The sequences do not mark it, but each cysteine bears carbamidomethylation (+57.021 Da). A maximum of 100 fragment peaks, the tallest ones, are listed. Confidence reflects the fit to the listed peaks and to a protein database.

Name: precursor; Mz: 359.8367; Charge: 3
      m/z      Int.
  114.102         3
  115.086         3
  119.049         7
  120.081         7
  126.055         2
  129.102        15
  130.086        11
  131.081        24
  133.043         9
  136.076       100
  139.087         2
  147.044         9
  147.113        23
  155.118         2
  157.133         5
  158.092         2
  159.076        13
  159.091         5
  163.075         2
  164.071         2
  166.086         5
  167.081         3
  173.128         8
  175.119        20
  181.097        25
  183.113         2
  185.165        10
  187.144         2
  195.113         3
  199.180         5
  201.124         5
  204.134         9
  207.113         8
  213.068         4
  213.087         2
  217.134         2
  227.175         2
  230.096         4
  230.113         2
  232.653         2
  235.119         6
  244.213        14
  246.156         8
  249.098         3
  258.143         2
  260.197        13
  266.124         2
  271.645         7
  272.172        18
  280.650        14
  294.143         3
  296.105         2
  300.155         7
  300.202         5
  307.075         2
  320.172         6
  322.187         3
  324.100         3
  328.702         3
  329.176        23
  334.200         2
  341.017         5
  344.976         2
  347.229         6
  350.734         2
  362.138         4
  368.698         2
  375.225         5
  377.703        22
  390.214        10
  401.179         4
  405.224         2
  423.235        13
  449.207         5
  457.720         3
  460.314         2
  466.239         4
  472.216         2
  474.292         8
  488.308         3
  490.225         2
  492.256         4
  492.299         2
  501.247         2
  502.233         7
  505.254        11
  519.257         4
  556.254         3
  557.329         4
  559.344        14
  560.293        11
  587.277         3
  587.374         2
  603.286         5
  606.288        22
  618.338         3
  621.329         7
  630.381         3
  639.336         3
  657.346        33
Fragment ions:
- 175.119: y1+
- 322.187: y2+
- 423.235: y3+
- 560.293: y4+
- 280.650: y4++
- 657.346: y5+
- 329.176: y5++
- 377.703: y6++
- 457.720: y7++
- 324.100: b2+
- 158.092: y1-NH3+
- 405.224: y3-H2O+
- 271.645: y4-H2O++
- 639.336: y5-H2O+
- 320.172: y5-H2O++
- 368.698: y6-H2O++
- 449.207: y7-NH3++
- 296.105: a2+
- 120.081: immonium F
- 133.043: immonium C(cam)
- 136.076: immonium Y
Leading candidate: YCPPHTFR (99%)
Modified residues: only the fixed ones
Molecular formula: C49H68N14O12S
Theoretical neutral mass: 1076.4862 Da
Mass error: +1.9 ppm
Explained intensity: 38%
From protein: CXXC-rich protein (EHI_111990, C4M7I1)
Location: 779-786
Organism: Entamoeba histolytica
Neutral mass: 1076.488 Da

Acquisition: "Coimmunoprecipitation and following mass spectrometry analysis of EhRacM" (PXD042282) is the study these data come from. Organism: Entamoeba histolytica HM-1:IMSS. The sample: strain: HM-1:IMSS; material: trophozoites; genotype: empty vector (pEhEx-HA mock); treatment: DSP crosslinking; medium: BIS medium; extract: anti-HA co-immunoprecipitation eluate. The peptides result from digestion with trypsin. Instrument of acquisition: Orbitrap Fusion Lumos.